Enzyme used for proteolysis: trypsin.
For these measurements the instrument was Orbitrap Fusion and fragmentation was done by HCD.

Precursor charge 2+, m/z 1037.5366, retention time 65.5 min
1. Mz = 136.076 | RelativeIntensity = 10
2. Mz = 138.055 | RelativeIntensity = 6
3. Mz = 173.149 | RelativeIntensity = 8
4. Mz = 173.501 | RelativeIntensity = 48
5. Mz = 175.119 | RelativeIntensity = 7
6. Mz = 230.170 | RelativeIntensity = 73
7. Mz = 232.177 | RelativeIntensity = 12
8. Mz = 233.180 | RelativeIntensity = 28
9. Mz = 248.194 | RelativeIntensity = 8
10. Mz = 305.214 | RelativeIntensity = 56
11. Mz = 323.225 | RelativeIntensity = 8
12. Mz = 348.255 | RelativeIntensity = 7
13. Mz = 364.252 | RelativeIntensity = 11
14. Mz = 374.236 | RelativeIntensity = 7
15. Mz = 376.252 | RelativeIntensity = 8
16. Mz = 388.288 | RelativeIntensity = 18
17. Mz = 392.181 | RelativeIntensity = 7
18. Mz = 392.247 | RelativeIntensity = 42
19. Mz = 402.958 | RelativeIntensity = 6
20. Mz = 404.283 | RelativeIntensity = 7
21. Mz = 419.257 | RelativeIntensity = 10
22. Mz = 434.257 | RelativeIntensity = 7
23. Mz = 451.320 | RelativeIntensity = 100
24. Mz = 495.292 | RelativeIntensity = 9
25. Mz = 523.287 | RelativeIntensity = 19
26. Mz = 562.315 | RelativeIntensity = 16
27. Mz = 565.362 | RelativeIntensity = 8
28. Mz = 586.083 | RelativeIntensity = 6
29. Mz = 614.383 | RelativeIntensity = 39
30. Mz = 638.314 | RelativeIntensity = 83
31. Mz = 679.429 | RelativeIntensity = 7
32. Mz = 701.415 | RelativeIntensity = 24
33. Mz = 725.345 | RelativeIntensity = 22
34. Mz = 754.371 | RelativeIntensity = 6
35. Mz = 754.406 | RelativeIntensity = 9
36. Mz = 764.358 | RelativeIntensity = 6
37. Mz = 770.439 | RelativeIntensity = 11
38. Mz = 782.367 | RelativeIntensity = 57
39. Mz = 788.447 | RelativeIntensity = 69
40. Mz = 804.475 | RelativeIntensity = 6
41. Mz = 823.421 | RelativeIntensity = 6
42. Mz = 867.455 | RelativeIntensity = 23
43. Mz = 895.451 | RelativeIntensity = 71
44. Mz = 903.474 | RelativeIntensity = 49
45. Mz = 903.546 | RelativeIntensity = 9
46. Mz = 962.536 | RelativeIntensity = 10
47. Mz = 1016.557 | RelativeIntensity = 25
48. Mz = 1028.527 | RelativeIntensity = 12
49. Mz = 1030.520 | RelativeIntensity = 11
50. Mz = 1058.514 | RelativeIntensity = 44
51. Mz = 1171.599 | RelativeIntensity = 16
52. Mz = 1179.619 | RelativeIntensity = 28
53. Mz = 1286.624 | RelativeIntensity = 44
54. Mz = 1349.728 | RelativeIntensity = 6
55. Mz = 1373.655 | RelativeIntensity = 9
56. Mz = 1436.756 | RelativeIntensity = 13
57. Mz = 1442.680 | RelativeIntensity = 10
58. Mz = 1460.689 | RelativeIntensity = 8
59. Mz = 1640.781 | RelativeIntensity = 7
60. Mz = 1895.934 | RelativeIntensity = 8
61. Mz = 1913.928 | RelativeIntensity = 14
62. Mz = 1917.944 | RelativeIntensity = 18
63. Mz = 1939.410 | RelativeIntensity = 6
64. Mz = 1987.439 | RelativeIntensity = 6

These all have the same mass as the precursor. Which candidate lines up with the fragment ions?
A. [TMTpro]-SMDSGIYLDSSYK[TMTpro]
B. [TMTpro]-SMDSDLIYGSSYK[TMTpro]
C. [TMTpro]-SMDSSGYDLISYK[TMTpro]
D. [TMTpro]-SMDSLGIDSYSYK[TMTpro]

A.

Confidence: 0.99
What each peak is: y1 (451.320) | y2 (614.383) | y3 (701.415) | y4 (788.447) | y5 (903.474) | y6 (1016.557) | y7 (1179.619) | y9 (1349.728) | y10 (1436.756) | b1 (392.247) | b2 (523.287) | b3 (638.314) | b4 (725.345) | b5 (782.367) | b6 (895.451) | b7 (1058.514) | b8 (1171.599) | b9 (1286.624) | b10 (1373.655) | b11 (1460.689) | y4-H2O (770.439) | b5-H2O (764.358) | b11-H2O (1442.680) | a1 (364.252) | a2 (495.292) | a5 (754.371) | a6 (867.455) | a7 (1030.520) | precursor-H2O++ (1028.527) | int YLD (392.181) | immonium Y (136.076) | intact tag (305.214)